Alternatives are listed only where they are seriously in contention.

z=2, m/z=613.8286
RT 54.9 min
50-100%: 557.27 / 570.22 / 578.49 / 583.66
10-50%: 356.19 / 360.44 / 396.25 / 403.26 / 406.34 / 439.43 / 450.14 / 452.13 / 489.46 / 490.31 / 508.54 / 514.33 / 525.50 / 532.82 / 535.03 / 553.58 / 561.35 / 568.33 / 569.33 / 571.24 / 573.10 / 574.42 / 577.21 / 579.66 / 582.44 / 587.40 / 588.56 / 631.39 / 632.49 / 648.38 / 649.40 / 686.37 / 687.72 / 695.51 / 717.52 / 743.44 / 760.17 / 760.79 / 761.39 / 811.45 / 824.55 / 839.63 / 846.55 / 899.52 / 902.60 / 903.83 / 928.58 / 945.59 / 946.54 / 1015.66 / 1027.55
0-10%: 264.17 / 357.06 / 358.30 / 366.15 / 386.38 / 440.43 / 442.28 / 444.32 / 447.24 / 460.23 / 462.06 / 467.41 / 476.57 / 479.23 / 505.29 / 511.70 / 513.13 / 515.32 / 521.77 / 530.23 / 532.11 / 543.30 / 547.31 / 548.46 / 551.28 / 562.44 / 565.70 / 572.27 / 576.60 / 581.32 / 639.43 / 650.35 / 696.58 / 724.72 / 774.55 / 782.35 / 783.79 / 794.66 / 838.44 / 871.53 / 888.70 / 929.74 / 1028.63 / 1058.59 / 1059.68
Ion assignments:
- y3+ +GK[+43.0058]R, 403.26
- y5+ +VE, 631.39
- y7+ +QE, 888.70
- y8+ +G, 945.59
- y9+ +I, 1058.59
- y10++ +P, 578.49
- b5+, 467.41
- b7+ +EV, 695.51
- b8+ +E, 824.55
- y4-H2O+, 514.33
- y7-NH3+, 871.53
- b3-H2O+, 264.17
- y4-H2O+ isotope, 515.32
- y5+ isotope, 632.49
- b7+ isotope, 696.58
- y8+ isotope, 946.54
Rank 1: APIGQEVEGK[+43.0058]R [0.85]
Modifications: carbamylation on K10
Calculated monoisotopic mass: 1225.6415 Da
Error: +0.9 ppm
Bonds covered: 8 of 10
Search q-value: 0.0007
Order not fixed by the main ion series: G9-R11

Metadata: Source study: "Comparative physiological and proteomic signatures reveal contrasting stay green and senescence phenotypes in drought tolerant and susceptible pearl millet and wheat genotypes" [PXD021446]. Species in the dataset: Triticum aestivum and [Pennisetum] glaucum subsp. monodii. Conditions of this sample: extract: total protein, SDS-PAGE pre-fractionated, in-gel tryptic digest. Protein cleavage by trypsin. Precursors were fragmented using CID; instrument: LTQ Orbitrap Elite. MS2 resolution: low (0.5 m/z tolerance).